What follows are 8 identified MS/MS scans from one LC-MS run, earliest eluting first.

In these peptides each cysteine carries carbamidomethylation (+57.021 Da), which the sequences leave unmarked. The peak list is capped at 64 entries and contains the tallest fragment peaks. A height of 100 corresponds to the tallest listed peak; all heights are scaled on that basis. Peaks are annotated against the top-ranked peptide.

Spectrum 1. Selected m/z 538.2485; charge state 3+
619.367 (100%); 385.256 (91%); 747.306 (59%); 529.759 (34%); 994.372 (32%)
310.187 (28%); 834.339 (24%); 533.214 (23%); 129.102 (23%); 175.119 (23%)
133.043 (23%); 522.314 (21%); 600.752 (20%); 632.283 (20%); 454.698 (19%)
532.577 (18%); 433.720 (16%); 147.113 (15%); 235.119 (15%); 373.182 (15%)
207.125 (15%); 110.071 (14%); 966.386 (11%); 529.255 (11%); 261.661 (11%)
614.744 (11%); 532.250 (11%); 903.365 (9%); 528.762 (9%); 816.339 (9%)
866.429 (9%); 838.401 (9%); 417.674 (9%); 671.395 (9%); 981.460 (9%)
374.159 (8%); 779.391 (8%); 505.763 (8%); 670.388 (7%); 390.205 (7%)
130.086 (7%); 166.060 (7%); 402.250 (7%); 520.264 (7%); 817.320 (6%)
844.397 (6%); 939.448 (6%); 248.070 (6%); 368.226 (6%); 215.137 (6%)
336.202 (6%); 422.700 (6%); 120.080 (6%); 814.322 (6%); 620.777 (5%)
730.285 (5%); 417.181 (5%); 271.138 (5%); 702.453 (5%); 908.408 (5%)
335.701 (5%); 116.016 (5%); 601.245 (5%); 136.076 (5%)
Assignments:
  175.119 y1 +R
  385.256 y3 +PI
  522.314 y4 +H
  261.661 y4++
  619.367 y5 +P
  310.187 y5++
  779.391 y6 +C
  390.205 y6++
  866.429 y7 +S
  433.720 y7++
  981.460 y8 +D
  620.777 y10++ +CV
  373.182 b3 +RTD
  533.214 b4 +C
  632.283 b5 +V
  747.306 b6 +D
  374.159 b6++
  834.339 b7 +S
  417.674 b7++
  994.372 b8 +C
  614.744 b10++ +PH
  368.226 y3-NH3
  730.285 b6-NH3
  817.320 b7-NH3
  532.250 precursor-H2O+++
  532.577 precursor-NH3+++
  207.125 internal-PH-CO
  235.119 internal-PH
  248.070 internal-SC
  110.071 imm. H
  133.043 imm. C(cam)
Leading candidate: RTDCVDSCPHPIR, confident
Molecular formula: C64H105N23O22S2 | Matched intensity: 68% | Neutral mass: 1611.724 Da

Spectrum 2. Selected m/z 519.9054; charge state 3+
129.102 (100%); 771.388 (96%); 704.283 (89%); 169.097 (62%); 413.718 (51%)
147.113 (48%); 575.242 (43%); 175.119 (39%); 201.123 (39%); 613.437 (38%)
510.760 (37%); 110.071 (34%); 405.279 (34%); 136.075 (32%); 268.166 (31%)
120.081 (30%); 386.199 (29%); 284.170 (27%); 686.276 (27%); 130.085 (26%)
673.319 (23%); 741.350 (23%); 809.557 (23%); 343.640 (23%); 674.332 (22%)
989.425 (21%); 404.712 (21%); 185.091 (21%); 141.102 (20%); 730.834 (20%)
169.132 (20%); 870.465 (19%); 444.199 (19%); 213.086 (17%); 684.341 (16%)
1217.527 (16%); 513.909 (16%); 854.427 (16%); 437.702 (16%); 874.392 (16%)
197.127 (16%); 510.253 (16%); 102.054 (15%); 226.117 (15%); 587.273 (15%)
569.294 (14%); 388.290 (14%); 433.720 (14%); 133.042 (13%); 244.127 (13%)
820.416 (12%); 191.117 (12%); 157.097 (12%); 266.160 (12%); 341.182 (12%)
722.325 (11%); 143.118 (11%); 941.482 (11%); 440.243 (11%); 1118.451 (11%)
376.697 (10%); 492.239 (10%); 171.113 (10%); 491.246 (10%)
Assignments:
  147.113 y1 +K
  284.170 y2 +H
  444.199 y3 +C
  575.242 y4 +M
  704.283 y5 +E
  874.392 y7 +GL
  437.702 y7++
  989.425 y8 +D
  1118.451 y9 +E
  1217.527 y10 +V
  673.319 y11++ +K
  730.834 y12++ +D
  213.086 b2 +PD
  341.182 b3 +K
  440.243 b4 +V
  569.294 b5 +E
  741.350 b7 +DG
  854.427 b8 +L
  492.239 b9++ +E
  129.102 y1-H2O
  130.085 y1-NH3
  266.160 y2-H2O
  686.276 y5-H2O
  343.640 y5-H2O++
  722.325 y12-NH3++
  185.091 a2
  513.909 precursor-H2O+++
  102.054 imm. E
  110.071 imm. H
  133.042 imm. C(cam)
Leading candidate: PDKVEDGLEMCHK, confident
Molecular formula: C64H104N18O23S2 | Matched intensity: 47% | Neutral mass: 1556.694 Da

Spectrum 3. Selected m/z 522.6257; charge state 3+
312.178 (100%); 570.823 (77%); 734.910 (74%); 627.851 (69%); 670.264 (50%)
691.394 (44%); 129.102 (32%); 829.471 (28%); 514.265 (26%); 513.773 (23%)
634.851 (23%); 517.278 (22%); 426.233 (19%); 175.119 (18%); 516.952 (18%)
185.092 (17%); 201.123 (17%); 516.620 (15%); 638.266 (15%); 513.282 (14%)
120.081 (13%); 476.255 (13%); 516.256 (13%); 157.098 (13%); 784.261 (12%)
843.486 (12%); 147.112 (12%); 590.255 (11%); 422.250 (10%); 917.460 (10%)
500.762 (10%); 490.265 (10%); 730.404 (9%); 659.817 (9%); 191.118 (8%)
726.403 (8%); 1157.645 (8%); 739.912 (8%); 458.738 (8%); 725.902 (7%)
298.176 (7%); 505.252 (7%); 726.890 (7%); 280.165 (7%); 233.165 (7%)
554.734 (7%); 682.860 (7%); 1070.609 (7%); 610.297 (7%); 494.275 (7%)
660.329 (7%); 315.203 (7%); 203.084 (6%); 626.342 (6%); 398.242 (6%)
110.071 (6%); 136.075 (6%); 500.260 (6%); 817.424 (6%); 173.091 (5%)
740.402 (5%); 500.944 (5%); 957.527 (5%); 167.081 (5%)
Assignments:
  175.119 y1 +R
  312.178 y2 +H
  570.823 y9++
  634.851 y10++ +Q
  691.394 y11++ +L
  734.910 y12++ +S
  185.092 b2 +PS
  298.176 b3 +L
  426.233 b4 +Q
  627.851 b11++
  626.342 y10-NH3++
  725.902 y12-H2O++
  726.403 y12-NH3++
  167.081 b2-H2O
  280.165 b3-H2O
  157.098 a2
  398.242 a4
  516.620 precursor-H2O+++
  516.952 precursor-NH3+++
  201.123 internal-SL
  110.071 imm. H
Leading candidate: PSLQPHPRLLDHR, confident
Molecular formula: C69H112N24O18 | Matched intensity: 53% | Neutral mass: 1564.855 Da

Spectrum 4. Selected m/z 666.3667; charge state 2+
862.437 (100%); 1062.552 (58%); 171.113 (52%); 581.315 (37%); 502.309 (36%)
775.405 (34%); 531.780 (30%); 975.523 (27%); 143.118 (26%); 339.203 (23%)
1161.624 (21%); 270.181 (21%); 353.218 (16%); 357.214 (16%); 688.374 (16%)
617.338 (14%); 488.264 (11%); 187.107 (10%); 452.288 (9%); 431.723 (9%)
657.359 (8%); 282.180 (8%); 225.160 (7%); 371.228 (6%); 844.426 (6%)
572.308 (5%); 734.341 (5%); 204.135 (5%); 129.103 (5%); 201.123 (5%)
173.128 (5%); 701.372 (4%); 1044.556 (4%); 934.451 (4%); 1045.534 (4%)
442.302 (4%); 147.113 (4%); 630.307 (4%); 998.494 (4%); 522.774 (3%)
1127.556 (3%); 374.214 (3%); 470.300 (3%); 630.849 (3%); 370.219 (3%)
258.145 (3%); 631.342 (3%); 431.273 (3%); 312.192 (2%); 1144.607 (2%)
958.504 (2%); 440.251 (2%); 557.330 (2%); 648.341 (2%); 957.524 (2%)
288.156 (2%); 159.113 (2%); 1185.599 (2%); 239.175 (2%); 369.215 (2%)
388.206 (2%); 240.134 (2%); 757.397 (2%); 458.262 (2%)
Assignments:
  147.113 y1 +K
  431.273 y3 +RQ
  502.309 y4 +A
  617.338 y5 +D
  688.374 y6 +A
  775.405 y7 +S
  388.206 y7++
  862.437 y8 +S
  431.723 y8++
  975.523 y9 +L
  488.264 y9++
  1062.552 y10 +S
  531.780 y10++
  1161.624 y11 +V
  581.315 y11++
  630.849 y12++ +V
  171.113 b2 +AV
  270.181 b3 +V
  357.214 b4 +S
  470.300 b5 +L
  557.330 b6 +S
  129.103 y1-H2O
  258.145 y2-NH3
  757.397 y7-H2O
  844.426 y8-H2O
  958.504 y9-NH3
  1045.534 y10-NH3
  522.774 y10-H2O++
  572.308 y11-H2O++
  339.203 b4-H2O
  452.288 b5-H2O
  143.118 a2
  442.302 a5
  657.359 precursor-H2O++
  159.113 internal-VS-CO
  173.128 internal-SL-CO
  187.107 internal-VS
  201.123 internal-SL
  288.156 internal-SLS
Leading candidate: AVVSLSSADARQK, confident
Molecular formula: C55H98N18O20 | Matched intensity: 86% | Neutral mass: 1330.719 Da

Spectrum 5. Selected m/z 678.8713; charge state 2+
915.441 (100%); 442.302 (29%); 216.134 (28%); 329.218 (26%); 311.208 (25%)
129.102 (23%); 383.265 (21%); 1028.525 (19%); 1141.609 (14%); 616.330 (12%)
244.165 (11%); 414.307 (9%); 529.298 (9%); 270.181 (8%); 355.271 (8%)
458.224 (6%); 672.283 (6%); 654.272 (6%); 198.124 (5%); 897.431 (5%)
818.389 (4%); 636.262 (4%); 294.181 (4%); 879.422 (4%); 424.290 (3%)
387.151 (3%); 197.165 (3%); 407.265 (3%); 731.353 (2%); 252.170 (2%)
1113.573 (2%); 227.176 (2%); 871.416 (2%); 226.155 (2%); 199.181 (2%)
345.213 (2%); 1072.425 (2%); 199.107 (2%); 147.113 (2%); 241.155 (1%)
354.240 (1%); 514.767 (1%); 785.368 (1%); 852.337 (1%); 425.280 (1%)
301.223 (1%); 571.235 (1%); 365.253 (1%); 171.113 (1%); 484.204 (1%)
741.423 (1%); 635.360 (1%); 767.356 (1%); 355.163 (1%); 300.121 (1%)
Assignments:
  147.113 y1 +K
  244.165 y2 +P
  345.213 y3 +T
  529.298 y5 +PS
  616.330 y6 +S
  731.353 y7 +D
  818.389 y8 +S
  915.441 y9 +P
  458.224 y9++
  1028.525 y10 +L
  514.767 y10++
  1141.609 y11 +L
  635.360 y12++ +K
  216.134 b2 +SK
  329.218 b3 +L
  442.302 b4 +L
  1113.573 b11
  129.102 y1-H2O
  226.155 y2-H2O
  897.431 y9-H2O
  198.124 b2-H2O
  199.107 b2-NH3
  311.208 b3-H2O
  424.290 b4-H2O
  425.280 b4-NH3
  301.223 a3
  414.307 a4
  199.181 internal-LL-CO
  227.176 internal-LL
  300.121 internal-PSD
  355.271 internal-KLL
  387.151 internal-PSDS
  484.204 internal-PSDSP
  571.235 internal-PSDSPS
Leading candidate: SKLLPSDSPSTPK, confident
Molecular formula: C59H101N15O21 | Matched intensity: 83% | Neutral mass: 1355.728 Da

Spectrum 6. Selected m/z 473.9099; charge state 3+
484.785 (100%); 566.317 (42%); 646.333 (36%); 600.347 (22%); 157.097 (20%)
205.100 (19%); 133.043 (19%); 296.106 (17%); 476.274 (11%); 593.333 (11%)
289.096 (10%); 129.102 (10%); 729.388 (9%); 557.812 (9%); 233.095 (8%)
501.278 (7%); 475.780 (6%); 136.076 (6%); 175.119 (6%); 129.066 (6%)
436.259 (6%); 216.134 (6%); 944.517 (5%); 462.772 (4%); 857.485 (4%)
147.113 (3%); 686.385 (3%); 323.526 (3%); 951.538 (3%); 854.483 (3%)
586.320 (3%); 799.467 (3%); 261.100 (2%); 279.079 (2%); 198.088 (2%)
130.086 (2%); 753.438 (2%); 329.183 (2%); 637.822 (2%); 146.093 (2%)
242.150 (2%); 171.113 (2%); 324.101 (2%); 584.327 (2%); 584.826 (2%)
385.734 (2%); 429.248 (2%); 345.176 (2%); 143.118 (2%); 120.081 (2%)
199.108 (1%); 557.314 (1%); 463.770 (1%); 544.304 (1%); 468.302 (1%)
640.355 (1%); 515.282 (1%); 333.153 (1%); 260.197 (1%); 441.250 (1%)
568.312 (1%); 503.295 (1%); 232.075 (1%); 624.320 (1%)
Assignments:
  175.119 y1 +R
  501.278 y5
  385.734 y7++ +LR
  436.259 y8++ +T
  484.785 y9++ +P
  566.317 y10++ +Y
  646.333 y11++ +C
  129.066 b2 +GA
  289.096 b3 +C
  640.355 y6-NH3
  753.438 y7-NH3
  854.483 y8-NH3
  951.538 y9-NH3
  475.780 y9-H2O++
  476.274 y9-NH3++
  557.314 y10-H2O++
  637.822 y11-NH3++
  261.100 a3
  171.113 internal-PT-CO
  199.108 internal-PT
  232.075 internal-AC
  296.106 internal-CY-CO
  324.101 internal-CY
  133.043 imm. C(cam)
  136.076 imm. Y
Leading candidate: GACYPTLRPTAGR, confident
Molecular formula: C60H98N20O18S | Matched intensity: 63% | Neutral mass: 1418.708 Da

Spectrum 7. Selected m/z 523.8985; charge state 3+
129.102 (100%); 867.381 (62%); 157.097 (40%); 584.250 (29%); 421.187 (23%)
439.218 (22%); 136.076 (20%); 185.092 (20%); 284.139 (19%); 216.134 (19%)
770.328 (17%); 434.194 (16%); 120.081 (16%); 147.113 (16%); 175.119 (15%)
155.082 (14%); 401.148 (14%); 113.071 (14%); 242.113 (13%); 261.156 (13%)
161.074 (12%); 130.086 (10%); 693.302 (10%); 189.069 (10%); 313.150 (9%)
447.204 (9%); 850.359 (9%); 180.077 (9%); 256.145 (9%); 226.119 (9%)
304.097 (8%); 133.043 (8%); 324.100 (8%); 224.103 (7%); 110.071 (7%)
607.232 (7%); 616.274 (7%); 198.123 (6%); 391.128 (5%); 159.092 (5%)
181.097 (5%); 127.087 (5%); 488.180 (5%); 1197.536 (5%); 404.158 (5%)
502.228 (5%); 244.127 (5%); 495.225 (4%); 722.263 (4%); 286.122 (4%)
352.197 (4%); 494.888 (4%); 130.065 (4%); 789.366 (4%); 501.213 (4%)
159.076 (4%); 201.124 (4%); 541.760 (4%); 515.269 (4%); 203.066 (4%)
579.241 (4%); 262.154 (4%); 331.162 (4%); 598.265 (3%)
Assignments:
  147.113 y1 +K
  261.156 y2 +N
  421.187 y3 +C
  584.250 y4 +Y
  770.328 y5 +W
  867.381 y6 +P
  434.194 y6++
  541.760 y8++ +SK
  1197.536 y9 +D
  693.302 y11++ +GM
  494.888 y12+++ +P
  185.092 b2 +SP
  242.113 b3 +G
  488.180 b5 +MD
  129.102 y1-H2O
  130.086 y1-NH3
  244.127 y2-NH3
  404.158 y3-NH3
  850.359 y6-NH3
  224.103 b3-H2O
  157.097 a2
  127.087 internal-PG-CO
  155.082 internal-PG
  161.074 internal-GM-CO
  189.069 internal-GM
  198.123 internal-SK-H2O
  203.066 internal-DS
  216.134 internal-SK
  256.145 internal-PW-CO
  284.139 internal-PW
  286.122 internal-PGM
  304.097 internal-GMD
  313.150 internal-DSK-H2O
  324.100 internal-YC
  331.162 internal-DSK
  391.128 internal-GMDS
  401.148 internal-PGMD
  447.204 internal-PWY
  607.232 internal-PWYC
  616.274 internal-PGMDSK
  133.043 imm. C(cam)
  136.076 imm. Y
  159.092 imm. W
  495.225 y12+++ 13C
Leading candidate: SPGMDSKPWYCNK, confident
Molecular formula: C68H100N18O21S2 | Matched intensity: 81% | Neutral mass: 1568.674 Da

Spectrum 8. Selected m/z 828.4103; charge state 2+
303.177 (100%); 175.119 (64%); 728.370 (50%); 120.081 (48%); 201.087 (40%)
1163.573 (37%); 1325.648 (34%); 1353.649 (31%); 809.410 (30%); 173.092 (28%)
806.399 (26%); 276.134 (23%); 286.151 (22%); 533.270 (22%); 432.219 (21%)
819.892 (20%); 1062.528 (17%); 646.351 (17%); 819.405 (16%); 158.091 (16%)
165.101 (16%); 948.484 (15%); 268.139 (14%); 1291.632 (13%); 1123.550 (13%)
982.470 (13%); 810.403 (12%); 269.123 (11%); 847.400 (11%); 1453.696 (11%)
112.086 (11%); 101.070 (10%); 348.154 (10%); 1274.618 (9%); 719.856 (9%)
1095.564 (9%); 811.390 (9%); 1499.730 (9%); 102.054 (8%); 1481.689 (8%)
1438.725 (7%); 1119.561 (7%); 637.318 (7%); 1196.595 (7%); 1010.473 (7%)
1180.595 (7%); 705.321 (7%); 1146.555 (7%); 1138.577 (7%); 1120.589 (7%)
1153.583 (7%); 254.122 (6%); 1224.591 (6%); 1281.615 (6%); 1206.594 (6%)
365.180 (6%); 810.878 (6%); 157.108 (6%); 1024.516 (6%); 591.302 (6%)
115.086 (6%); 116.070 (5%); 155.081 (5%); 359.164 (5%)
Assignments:
  175.119 y1 +R
  303.177 y2 +Q
  432.219 y3 +E
  533.270 y4 +T
  646.351 y5 +L
  809.410 y6 +Y
  1180.595 y9 +TNR
  728.370 y11++ +FQ
  201.087 b2 +AE
  348.154 b3 +F
  847.400 b7
  1010.473 b8 +Y
  1123.550 b9 +L
  1224.591 b10 +T
  1353.649 b11 +E
  1481.689 b12 +Q
  157.108 y1-H2O
  158.091 y1-NH3
  286.151 y2-NH3
  948.484 y7-NH3
  1062.528 y8-NH3
  1163.573 y9-NH3
  1291.632 y10-NH3
  1438.725 y11-NH3
  719.856 y11-NH3++
  1206.594 b10-H2O
  173.092 a2
  982.470 a8
  1196.595 a10
  1325.648 a11
  1453.696 a12
  819.405 precursor-H2O++
  819.892 precursor-NH3++
  276.134 internal-FQ
  101.070 imm. Q
  102.054 imm. E
  112.086 imm. R-NH3
  120.081 imm. F
Leading candidate: AEFQTNRYLTEQR, confident
Molecular formula: C71H110N22O24 | Matched intensity: 79% | Neutral mass: 1654.806 Da

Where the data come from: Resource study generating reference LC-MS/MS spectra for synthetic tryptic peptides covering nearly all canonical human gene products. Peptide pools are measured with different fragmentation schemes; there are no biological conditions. The sample: run type: standard. For these spectra the fragmentation method was HCD. Material: synthetic peptides.